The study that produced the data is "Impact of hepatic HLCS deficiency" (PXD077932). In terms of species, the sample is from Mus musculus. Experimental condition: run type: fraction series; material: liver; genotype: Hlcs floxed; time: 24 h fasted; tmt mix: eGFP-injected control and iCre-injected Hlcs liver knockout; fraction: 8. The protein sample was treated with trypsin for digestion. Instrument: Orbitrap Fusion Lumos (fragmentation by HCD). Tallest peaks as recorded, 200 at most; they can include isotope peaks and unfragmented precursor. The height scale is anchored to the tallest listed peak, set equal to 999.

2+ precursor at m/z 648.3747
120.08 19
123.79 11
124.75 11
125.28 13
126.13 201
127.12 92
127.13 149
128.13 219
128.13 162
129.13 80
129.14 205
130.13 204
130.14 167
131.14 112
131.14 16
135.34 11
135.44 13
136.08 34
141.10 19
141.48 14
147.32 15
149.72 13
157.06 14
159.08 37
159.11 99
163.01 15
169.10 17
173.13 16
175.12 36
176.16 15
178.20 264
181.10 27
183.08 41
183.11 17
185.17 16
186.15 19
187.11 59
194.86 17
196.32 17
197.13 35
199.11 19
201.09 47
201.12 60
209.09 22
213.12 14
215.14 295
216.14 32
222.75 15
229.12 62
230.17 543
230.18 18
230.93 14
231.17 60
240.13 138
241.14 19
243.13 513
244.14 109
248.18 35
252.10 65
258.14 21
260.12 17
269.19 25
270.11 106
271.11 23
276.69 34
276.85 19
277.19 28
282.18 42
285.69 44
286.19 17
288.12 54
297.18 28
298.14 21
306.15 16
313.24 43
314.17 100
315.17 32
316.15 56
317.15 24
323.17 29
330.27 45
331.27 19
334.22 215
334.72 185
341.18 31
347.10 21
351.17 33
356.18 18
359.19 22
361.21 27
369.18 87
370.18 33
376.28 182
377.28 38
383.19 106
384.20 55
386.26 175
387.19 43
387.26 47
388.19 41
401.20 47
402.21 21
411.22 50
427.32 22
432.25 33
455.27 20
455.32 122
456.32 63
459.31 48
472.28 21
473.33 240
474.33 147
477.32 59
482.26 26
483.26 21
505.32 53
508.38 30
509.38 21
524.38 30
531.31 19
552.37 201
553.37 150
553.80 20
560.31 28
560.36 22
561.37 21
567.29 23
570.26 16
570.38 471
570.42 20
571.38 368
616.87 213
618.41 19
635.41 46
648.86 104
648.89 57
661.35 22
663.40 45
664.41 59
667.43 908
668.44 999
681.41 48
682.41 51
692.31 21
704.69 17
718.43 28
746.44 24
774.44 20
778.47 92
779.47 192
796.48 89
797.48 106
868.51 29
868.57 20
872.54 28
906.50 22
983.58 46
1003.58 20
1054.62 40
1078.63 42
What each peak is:
y2: 473.33
y3: 570.38
y4: 667.43
y5: 796.48
b2: 243.13
b3: 314.17
b4: 401.20
y2-18: 455.32
y3-18: 552.37
y5-18: 778.47
b4-18: 383.19
b5-18: 482.26
a2: 215.14
int(ASV-18): 240.13
int(ASV): 258.14
int(EAS-18): 270.11
int(EAS): 288.12
int(SVE-18): 298.14
int(SVE): 316.15
int(EASV): 387.19
int(EPPK[TMT6plex]): 681.41
cleaved tag: 230.17
tag reporter: 126.13
tag reporter: 127.12
tag reporter: 127.13
tag reporter: 128.13
tag reporter: 128.13
tag reporter: 129.13
tag reporter: 129.14
tag reporter: 130.13
tag reporter: 130.14
tag reporter: 131.14
tag reporter: 131.14
a2 isotope: 216.14
cleaved tag isotope: 231.17
int(ASV-18) isotope: 241.14
b2 isotope: 244.14
int(EAS-18) isotope: 271.11
b3 isotope: 315.17
int(SVE) isotope: 317.15
b4-18 isotope: 384.20
b4 isotope: 402.21
y2-18 isotope: 456.32
y2 isotope: 474.33
y3-18 isotope: 553.37
y3 isotope: 571.38
Plausible peptides:
- IEASVEPPK[TMT6plex]P, secure, 99%
Modified residues: a TMT 6/10/11-plex tag on K9
Chemical formula: C56[13C]4H99N12[15N]O18
Theoretical neutral mass: 1294.7336 Da
Precursor error: +1.0 ppm
Share of listed intensity explained: 55%
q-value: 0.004
Organism: Mus musculus